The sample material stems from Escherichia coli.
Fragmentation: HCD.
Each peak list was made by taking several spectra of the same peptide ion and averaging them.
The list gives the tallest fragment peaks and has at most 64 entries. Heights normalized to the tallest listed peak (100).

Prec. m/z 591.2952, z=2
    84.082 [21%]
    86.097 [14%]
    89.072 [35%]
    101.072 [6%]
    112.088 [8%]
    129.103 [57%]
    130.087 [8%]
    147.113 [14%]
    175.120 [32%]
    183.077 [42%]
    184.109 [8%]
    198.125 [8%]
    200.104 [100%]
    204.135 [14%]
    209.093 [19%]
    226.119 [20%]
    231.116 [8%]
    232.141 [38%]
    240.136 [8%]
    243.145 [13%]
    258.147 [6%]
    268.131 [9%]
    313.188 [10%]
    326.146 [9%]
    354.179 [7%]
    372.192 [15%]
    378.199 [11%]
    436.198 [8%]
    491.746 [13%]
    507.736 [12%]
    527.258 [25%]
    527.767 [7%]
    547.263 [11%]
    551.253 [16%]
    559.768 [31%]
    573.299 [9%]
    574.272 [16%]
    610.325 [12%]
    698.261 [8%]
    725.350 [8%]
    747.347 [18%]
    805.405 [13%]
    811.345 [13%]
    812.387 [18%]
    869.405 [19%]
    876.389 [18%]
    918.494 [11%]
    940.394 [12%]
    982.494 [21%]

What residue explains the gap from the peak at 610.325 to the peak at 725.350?
Taking the difference yields 115.025, in agreement with asparagine (N) with deamidation, residue mass 115.027.

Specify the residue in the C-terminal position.
It is lysine (K).

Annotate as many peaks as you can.
  84.082 imm. K-NH3
  86.097 imm. L/I
  101.072 imm. Q
  129.103 y1-H2O+
  130.087 y1-NH3+
  147.113 y1+
  183.077 b2-NH3+
  200.104 b2+
  240.136 int(LGS-H2O)
  258.147 int(LGS)
  313.188 b3+
  491.746 y9++
  547.263 y10-NH3++
  610.325 y5+
  725.350 y6+
  805.405 y8-CH4SO+
  812.387 y7+
  869.405 y8+
  918.494 y9-CH4SO+
  982.494 y9+

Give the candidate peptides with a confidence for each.
AQLGSN(deam)STM(ox)KK, very high, 99%